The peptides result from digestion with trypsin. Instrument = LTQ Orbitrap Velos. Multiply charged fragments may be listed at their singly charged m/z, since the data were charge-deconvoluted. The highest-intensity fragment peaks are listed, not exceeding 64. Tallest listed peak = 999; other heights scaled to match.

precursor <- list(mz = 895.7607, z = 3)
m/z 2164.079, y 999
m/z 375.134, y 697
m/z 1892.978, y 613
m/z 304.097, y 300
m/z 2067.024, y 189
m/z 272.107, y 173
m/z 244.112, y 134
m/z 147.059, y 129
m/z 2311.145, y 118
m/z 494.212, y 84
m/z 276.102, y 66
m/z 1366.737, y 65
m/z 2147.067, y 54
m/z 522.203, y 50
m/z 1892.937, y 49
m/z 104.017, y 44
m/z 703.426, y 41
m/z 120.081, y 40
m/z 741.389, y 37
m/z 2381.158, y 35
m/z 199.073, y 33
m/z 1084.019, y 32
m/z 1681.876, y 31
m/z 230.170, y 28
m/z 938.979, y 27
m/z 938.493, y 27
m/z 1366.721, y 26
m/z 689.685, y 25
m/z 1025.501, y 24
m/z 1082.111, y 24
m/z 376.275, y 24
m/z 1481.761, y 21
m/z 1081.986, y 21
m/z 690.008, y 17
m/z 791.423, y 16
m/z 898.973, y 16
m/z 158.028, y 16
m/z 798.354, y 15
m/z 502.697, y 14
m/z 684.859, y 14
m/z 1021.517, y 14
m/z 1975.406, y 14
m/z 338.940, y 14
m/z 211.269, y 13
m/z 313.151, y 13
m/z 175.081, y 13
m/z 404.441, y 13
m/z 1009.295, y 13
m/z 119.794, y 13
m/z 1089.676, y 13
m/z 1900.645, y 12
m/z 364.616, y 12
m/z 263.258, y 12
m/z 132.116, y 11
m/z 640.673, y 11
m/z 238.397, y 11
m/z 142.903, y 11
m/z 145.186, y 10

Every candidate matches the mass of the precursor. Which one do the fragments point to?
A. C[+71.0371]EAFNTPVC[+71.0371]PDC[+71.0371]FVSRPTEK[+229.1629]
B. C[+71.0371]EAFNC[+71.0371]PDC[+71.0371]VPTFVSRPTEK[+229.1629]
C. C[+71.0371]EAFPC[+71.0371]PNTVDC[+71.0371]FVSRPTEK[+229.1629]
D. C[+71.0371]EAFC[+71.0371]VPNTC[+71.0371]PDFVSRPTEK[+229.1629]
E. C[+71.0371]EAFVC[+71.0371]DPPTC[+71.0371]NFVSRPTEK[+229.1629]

C
b and y ions matched to peaks: 11 for A, 9 for B, 13 for C, 7 for D and 8 for E.

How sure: 0.99
Annotation:
mz,ion
376.275,y1
703.426,y4
1366.737,y9
1481.761,y10
741.389,y10²⁺
1681.876,y12
1892.978,y14
2067.024,y15
2164.079,y16
2311.145,y17
304.097,b2
375.134,b3
522.203,b4
1025.501,y15-NH3²⁺
2147.067,y16-NH3
1081.986,b18-H2O²⁺
147.059,a1
276.102,a2
244.112,PC[+71.0371]-CO internal
272.107,PC[+71.0371] internal
313.151,PNT internal
120.081,imm(F)
230.170,intact tag